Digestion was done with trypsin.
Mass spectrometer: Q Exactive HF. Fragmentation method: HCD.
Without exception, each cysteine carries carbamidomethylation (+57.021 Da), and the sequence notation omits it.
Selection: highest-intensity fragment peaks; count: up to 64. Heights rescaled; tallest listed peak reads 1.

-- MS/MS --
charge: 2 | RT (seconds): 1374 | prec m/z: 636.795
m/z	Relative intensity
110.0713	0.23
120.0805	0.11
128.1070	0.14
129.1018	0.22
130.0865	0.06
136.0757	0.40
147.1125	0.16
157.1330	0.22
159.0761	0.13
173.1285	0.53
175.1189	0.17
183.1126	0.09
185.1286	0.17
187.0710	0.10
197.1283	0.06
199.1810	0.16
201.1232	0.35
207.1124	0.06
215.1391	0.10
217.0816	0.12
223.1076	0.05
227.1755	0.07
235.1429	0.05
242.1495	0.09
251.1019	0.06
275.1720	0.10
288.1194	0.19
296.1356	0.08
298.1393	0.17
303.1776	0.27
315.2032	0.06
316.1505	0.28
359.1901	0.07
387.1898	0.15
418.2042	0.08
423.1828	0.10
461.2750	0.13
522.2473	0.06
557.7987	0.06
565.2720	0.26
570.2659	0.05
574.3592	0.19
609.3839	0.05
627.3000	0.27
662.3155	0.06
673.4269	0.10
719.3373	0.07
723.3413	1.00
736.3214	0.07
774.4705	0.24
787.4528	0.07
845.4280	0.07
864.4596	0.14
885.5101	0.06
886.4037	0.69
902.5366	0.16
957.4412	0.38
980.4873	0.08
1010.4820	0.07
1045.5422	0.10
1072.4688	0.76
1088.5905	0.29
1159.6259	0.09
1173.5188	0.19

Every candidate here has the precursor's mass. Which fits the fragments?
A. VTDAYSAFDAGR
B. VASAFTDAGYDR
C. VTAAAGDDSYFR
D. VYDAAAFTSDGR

Candidate A. Match counts for b and y ions: 12 for A, 2 for B, 4 for C and 2 for D.

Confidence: firm
Annotation:
m/z 175.1189: y1
m/z 303.1776: y3
m/z 418.2042: y4
m/z 565.2720: y5
m/z 723.3413: y7
m/z 886.4037: y8
m/z 957.4412: y9
m/z 1072.4688: y10
m/z 1173.5188: y11
m/z 201.1232: b2
m/z 316.1505: b3
m/z 387.1898: b4
m/z 183.1126: b2-H2O
m/z 298.1393: b3-H2O
m/z 173.1285: a2
m/z 359.1901: a4
m/z 159.0761: int(SA)
m/z 187.0710: int(DA)
m/z 217.0816: int(TD)
m/z 223.1076: int(YS-CO)
m/z 251.1019: int(YS)
m/z 288.1194: int(TDA)
m/z 120.0805: immonium F
m/z 136.0757: immonium Y
Likely also present: LAGEQTVLSVQK (2+, m/z 636.86): y1 147.1125, b2 185.1286, b3 242.1495, y2 275.1720, y4 461.2750, y5 574.3592, y6 673.4269, y7 774.4705, y10 1088.5905, y11 1159.6259